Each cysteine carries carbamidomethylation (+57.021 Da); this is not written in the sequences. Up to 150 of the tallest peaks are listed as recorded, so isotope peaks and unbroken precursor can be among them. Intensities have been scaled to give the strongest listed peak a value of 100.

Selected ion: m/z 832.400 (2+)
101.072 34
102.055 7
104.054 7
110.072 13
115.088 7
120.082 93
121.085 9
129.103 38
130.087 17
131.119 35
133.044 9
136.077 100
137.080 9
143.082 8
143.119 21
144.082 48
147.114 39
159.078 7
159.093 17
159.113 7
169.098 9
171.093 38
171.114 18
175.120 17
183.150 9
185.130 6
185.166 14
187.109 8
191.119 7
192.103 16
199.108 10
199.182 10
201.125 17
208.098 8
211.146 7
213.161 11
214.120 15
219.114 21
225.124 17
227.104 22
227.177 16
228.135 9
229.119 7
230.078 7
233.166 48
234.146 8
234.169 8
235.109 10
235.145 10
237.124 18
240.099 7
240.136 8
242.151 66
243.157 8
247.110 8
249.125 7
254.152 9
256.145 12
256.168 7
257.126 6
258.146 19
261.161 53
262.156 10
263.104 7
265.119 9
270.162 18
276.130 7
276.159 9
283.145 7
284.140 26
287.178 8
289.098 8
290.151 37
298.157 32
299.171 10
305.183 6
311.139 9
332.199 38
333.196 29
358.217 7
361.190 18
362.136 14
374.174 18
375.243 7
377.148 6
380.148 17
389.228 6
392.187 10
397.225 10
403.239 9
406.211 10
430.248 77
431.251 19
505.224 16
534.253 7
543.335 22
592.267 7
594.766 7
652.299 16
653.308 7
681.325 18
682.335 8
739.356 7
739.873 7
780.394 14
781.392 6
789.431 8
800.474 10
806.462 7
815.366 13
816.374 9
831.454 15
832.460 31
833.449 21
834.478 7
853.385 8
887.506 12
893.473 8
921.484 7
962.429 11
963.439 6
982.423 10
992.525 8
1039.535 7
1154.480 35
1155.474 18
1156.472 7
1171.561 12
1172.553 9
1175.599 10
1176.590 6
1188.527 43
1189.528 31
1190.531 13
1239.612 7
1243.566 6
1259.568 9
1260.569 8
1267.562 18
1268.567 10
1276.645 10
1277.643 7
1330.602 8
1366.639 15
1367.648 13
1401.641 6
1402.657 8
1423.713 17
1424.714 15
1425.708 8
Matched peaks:
immonium Y: 136.077
immonium F: 120.082
y1: 147.114
y1-H2O: 129.103
VFN internal: 361.190
y6: 681.325
a2: 237.124
y1-NH3: 130.087
b3: 380.148
b3-H2O: 362.136
y7: 780.394
y10: 1171.561
b2: 265.119
immonium Y M+1: 137.080
immonium F M+1: 121.085
y2: 234.146
b2-H2O: 247.110
y8: 893.473
y5: 534.253
y3: 305.183
y7 M+1: 781.392
FND internal: 377.148
Proposed peptide: YTDIDYLVFNDASK
Est. probability: 99%
PTMs: none; Explained intensity: 20%; Observed mass: 1662.785 Da

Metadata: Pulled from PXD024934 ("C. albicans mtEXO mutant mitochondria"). The biological material was derived from Candida albicans. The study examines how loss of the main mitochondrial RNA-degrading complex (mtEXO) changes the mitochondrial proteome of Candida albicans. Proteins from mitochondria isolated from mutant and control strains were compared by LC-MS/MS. Isolated mitochondria; filter-aided sample preparation with trypsin digestion on 30 kDa spin filters; LC-MS/MS on an LTQ Orbitrap Elite. Sample conditions: material: isolated mitochondria; extract: FASP trypsin digest. Digestion of the proteins employed trypsin. Spectra were acquired by HCD fragmentation; the instrument was LTQ Orbitrap Elite.